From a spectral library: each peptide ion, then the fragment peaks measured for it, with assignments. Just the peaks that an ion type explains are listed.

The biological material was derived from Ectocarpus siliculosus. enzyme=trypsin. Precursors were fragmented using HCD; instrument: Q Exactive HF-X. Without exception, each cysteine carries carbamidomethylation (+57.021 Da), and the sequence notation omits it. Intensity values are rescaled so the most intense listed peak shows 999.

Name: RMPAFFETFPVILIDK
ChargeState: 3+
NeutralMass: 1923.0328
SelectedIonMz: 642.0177
masses: [169.134, 197.129, 262.139, 310.212, 375.224, 399.260, 423.296, 456.238, 488.307, 575.313, 601.392, 603.307, 700.464, 750.373, 797.513, 879.417, 944.585, 962.452, 980.466, 1045.627]
heights: [218, 307, 169, 311, 147, 279, 388, 226, 232, 188, 270, 879, 143, 425, 999, 393, 140, 407, 297, 126]
ann: ["internal-PV-CO", "internal-PV", "y2", "internal-PVI", "y3", "y7++", "internal-PVIL", "b4", "y4", "a5", "y5", "b5", "y6", "b6", "y7", "b7", "y8", "b8-H2O", "b8", "y9"]
ID confidence: 0.99

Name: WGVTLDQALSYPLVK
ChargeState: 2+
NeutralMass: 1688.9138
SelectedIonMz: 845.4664
masses: [129.103, 130.087, 136.076, 147.113, 159.092, 173.129, 187.144, 201.123, 211.144, 215.139, 244.109, 246.182, 343.175, 456.319, 619.389, 706.419, 819.509, 890.544, 1018.607, 1133.623, 1246.709, 1347.749]
heights: [479, 182, 940, 360, 551, 254, 640, 266, 232, 481, 999, 212, 277, 929, 186, 326, 207, 256, 210, 432, 197, 313]
ann: ["y1-H2O", "y1-NH3", "imm. Y", "y1", "imm. W", "internal-VT-CO", "internal-TL-CO", "internal-VT", "internal-PL", "internal-TL", "b2", "y2", "b3", "y4", "y5", "y6", "y7", "y8", "y9", "y10", "y11", "y12"]
ID confidence: 0.99

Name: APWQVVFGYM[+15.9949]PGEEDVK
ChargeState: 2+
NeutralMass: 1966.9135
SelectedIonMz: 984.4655
masses: [141.102, 147.113, 159.092, 169.097, 228.135, 246.181, 256.145, 284.141, 315.145, 355.176, 412.198, 414.216, 483.233, 490.252, 511.266, 528.193, 554.309, 565.277, 582.303, 610.337, 653.379, 681.374, 773.368, 856.402, 920.401, 1076.491, 1083.464, 1140.489, 1223.559, 1287.559, 1322.627, 1386.625, 1421.689, 1485.695]
heights: [236, 137, 423, 265, 97, 188, 141, 280, 258, 263, 666, 147, 582, 110, 370, 303, 275, 97, 487, 141, 110, 269, 999, 129, 169, 252, 97, 412, 317, 476, 298, 395, 149, 211]
ann: ["a2", "y1", "imm. W", "b2", "internal-QV", "y2", "internal-PW-CO", "internal-PW", "internal-WQ", "b3", "internal-PWQ", "internal-WQV", "b4", "y4", "internal-PWQV", "internal-PGEED", "a5", "b5-NH3", "b5", "internal-PWQVV", "a6", "b6", "y7", "y8-CH4SO", "y8", "y10-CH4SO", "y9", "y10", "y11-CH4SO", "y11", "y12-CH4SO", "y12", "y13-CH4SO", "y13"]
ID confidence: 0.99